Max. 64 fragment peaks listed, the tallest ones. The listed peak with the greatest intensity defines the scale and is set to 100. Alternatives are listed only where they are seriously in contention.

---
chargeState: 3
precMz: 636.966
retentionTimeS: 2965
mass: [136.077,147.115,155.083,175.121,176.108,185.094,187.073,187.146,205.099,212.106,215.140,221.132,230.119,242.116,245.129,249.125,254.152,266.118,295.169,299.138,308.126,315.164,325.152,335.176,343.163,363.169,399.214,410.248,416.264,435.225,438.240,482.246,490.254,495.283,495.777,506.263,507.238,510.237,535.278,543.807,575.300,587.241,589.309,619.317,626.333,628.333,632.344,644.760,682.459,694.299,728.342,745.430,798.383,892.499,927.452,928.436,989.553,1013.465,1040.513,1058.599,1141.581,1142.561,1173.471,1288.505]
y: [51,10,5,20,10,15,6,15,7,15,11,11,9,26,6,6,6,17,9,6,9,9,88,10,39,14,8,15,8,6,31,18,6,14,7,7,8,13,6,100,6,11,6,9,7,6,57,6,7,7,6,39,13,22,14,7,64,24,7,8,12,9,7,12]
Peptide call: FTMDC[+57.0215]ITLEGDQVSHR, 0.80
Assigned peaks: 175.121 [y1], 399.214 [y3], 626.333 [y5], 798.383 [y7], 927.452 [y8], 1040.513 [y9], 1141.581 [y10], 249.125 [b2], 619.317 [y11-NH3²⁺], 221.132 [a2]

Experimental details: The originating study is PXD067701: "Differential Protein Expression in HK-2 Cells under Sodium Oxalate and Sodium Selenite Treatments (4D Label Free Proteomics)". The sample material stems from Homo sapiens. The sample: strain: HK-2; material: cells. Digestion was done with trypsin. Setup: Q Exactive, HCD.